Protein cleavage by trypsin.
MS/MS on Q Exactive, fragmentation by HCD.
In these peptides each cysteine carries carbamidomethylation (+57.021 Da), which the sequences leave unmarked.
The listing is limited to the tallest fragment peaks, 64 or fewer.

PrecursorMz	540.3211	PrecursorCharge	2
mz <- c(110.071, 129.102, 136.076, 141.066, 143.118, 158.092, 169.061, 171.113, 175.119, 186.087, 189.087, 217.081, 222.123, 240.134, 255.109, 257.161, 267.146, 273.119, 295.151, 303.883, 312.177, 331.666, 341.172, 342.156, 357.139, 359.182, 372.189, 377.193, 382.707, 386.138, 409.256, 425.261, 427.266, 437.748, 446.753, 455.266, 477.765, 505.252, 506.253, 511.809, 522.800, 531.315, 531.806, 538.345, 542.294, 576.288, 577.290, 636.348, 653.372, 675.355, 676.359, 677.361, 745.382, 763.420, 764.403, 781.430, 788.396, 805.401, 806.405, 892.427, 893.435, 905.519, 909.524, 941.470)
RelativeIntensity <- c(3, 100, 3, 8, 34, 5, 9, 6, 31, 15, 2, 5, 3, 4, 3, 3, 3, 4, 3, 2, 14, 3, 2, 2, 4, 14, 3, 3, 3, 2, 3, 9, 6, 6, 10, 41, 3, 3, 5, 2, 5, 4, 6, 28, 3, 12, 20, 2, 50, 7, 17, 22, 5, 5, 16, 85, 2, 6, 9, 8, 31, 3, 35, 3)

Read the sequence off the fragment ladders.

With m/z 540.3211 and charge 2+, the precursor has a neutral mass of 1078.628 Da.

Series: y; read from: C-terminus; start: water plus a proton (19.018):
y1 175.119: +156.101 = R
y2 312.177: +137.058 = H
y3 425.261: +113.084 = L/I
y4 538.345: +113.084 = L/I
y5 653.372: +115.027 = D
y6 781.430: +128.058 = Q
y7 909.524: +128.094 = K
From the last y ion to the intact peptide (MH+): 170.11 = a gap, perhaps A + V, or G + L/I

From the N-terminus, the b series, with one proton (1.007) as its origin:
b2 171.113: +170.106 = a gap, perhaps A + V, or G + L/I
b4 427.266: +256.153 = a gap, perhaps K + Q
b5 542.294: +115.028 = D
b(n) 905.519: +363.225 = an open gap
Whole peptide (MH+, less water) minus the last b ion: 156.11 = R

These steps get as far as {170.106}KQDLLHR, leaving the gaps open. L is written for L/I.

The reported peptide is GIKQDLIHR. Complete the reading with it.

170.106 Da is GI, whose residues add up to 170.106.
Total: 1078.625 Da calculated, 1078.628 Da from the precursor.

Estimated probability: 0.99
Assigned peaks: 110.071 (immonium H), 143.118 (a2), 158.092 (y1-NH3), 171.113 (b2), 175.119 (y1), 257.161 (int(KQ)), 295.151 (y2-NH3), 312.177 (y2), 372.189 (int(KQD)), 382.707 (y6-NH3++), 409.256 (b4-H2O), 425.261 (y3), 427.266 (b4), 446.753 (y7-NH3++), 455.266 (y7++), 511.809 (y8++), 531.315 (p-H2O++), 531.806 (p-NH3++), 538.345 (y4), 542.294 (b5), 636.348 (y5-NH3), 653.372 (y5), 763.420 (y6-H2O), 764.403 (y6-NH3), 781.430 (y6), 905.519 (b8), 909.524 (y7)